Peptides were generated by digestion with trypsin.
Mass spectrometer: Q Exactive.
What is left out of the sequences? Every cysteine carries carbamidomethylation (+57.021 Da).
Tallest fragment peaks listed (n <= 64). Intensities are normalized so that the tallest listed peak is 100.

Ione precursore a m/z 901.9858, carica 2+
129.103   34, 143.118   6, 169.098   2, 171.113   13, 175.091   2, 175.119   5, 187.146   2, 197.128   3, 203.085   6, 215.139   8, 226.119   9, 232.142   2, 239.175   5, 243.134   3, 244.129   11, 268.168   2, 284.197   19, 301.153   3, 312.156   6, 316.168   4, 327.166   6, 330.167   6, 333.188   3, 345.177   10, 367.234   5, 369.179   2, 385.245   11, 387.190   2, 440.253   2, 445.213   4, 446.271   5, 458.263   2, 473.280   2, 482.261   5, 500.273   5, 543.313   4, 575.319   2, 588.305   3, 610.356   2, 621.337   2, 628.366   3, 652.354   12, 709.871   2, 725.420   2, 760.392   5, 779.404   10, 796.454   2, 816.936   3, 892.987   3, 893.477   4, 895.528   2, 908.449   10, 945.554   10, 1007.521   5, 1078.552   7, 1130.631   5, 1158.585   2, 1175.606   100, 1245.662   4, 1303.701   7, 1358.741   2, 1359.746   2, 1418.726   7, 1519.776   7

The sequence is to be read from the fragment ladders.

The 2+ precursor ion, m/z 901.9858, has neutral mass 1801.957 Da.

Reading the y ions from the C-terminus, with water plus a proton (19.018) as the start:
y1 175.119: +156.101 = R
y2 232.142: +57.023 = G
y3 333.188: +101.046 = T
y4 446.271: +113.083 = L/I
y5 575.319: +129.048 = E
y7 779.404: +204.085 = possibly F + G
y8 908.449: +129.045 = E
y9 1007.521: +99.072 = V
y10 1078.552: +71.031 = A
y11 1175.606: +97.054 = P
y12 1303.701: +128.095 = K
y13 1418.726: +115.025 = D
y14 1519.776: +101.050 = T
What remains between the final y ion and the whole peptide (MH+)? 283.19 = unidentified residues

We read the b series from the N-terminus, starting from a proton (1.007):
b2 171.113: +170.106 = possibly A + V, or G + L/I
b3 284.197: +113.084 = L/I
b4 385.245: +101.048 = T
b5 500.273: +115.028 = D
b6 628.366: +128.093 = K
b7 725.420: +97.054 = P
b8 796.454: +71.034 = A
b9 895.528: +99.074 = V

Partial sequence: [170.106]LTDKPAVE[204.085]ELTGR. Any L could be I.

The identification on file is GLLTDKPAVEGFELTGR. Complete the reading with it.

170.106: GL, 170.106 by calculation
204.085: GF, 204.090 by calculation
The whole peptide comes to 1801.957 Da, against 1801.957 measured.

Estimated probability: 0.99
Annotation:
mz,ion
143.118,a2+
169.098,int PA
171.113,b2+
175.119,y1+
187.146,int LT-CO
197.128,int LT-H2O
215.139,int LT
232.142,y2+
243.134,int EL
244.129,int DK
268.168,int PAV
284.197,b3+
312.156,int LTD-H2O
327.166,int TDK-H2O
330.167,int LTD
333.188,y3+
345.177,int TDK
367.234,b4-H2O+
385.245,b4+
446.271,y4+
458.263,int LTDK
482.261,b5-H2O+
500.273,b5+
575.319,y5+
588.305,y11++
610.356,b6-H2O+
628.366,b6+
652.354,y12++
709.871,y13++
725.420,b7+
760.392,y14++
779.404,y7+
796.454,b8+
816.936,y15++
892.987,precursor-H2O++
893.477,precursor-NH3++
895.528,b9+
908.449,y8+
1007.521,y9+
1078.552,y10+
1158.585,y11-NH3+
1175.606,y11+
1303.701,y12+
1418.726,y13+
1519.776,y14+